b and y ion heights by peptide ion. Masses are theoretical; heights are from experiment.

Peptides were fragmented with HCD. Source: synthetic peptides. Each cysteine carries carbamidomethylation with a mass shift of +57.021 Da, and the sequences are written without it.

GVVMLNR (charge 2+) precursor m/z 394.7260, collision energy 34
157.097 292 b2
175.119 547 y1
256.166 97 b3
267.147 19 y4(2+)
289.162 127 y2
402.246 629 y3
533.286 999 y4
614.333 10 b6
632.355 803 y5

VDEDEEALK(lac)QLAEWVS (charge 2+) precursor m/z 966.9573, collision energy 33
205.118 500 y2
215.103 445 b2
344.145 322 b3
391.198 179 y3
459.172 295 b4
551.251 257 b9(2+)
588.215 279 b5
671.822 213 b11(2+)
717.257 400 b6
788.294 993 b7
901.379 999 b8
1101.495 863 b9
1229.553 691 b10
1342.637 371 b11
1413.674 107 b12
1542.717 87 b13

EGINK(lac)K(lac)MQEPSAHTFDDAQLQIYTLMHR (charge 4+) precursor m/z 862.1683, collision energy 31
175.119 798 y1
187.071 259 b2
278.655 49 y4(2+)
300.155 182 b3
329.179 106 y5(2+)
410.710 175 y6(2+)
414.198 243 b4
443.218 224 y3
467.252 167 y7(2+)
473.239 13 b7(2+)
531.282 72 y8(2+)
532.256 95 b13(3+)
556.302 486 y4
587.824 67 y9(2+)
601.790 16 b9(2+)
614.314 163 b5
650.316 23 b10(2+)
657.350 525 y5
687.372 116 y11(2+)
716.349 134 y18(3+)
744.885 51 y12(2+)
791.715 100 y20(3+)
797.880 51 b13(2+)
802.398 21 y13(2+)
814.430 431 b6
820.413 999 y6
834.401 90 y21(3+)
848.404 7 b14(2+)
878.081 142 y22(3+)
926.457 43 y15(2+)
933.497 566 y7
945.471 34 b7
994.986 10 y16(2+)
1030.505 38 y17(2+)
1061.556 385 y8
1072.484 292 b18(2+)
1073.530 51 b8
1122.547 160 y19(2+)
1136.513 34 b19(2+)
1174.640 160 y9
1202.572 45 b9
1302.699 28 y10
1316.618 42 y22(2+)
1488.763 11 y12
1594.753 38 b13
1603.790 11 y13
1750.858 35 y14
1851.906 57 y15

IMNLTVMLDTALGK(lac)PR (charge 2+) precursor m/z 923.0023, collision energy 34
175.119 999 y1
245.132 228 b2
272.172 543 y2
359.175 295 b3
814.478 209 y7
929.505 257 y8
1042.589 212 y9
1173.630 917 y10
1272.698 232 y11
1373.717 370 b13
1373.746 370 y12

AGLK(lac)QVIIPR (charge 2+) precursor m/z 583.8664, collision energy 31
129.066 83 b2
175.119 509 y1
242.150 232 b3
272.172 978 y2
385.256 355 y3
442.266 166 b4
463.295 220 y7(2+)
498.340 636 y4
519.837 26 y8(2+)
570.325 96 b5
597.408 508 y5
669.393 70 b6
725.467 999 y6
782.477 10 b7
895.561 7 b8
925.583 405 y7
1038.667 47 y8
1095.688 4 y9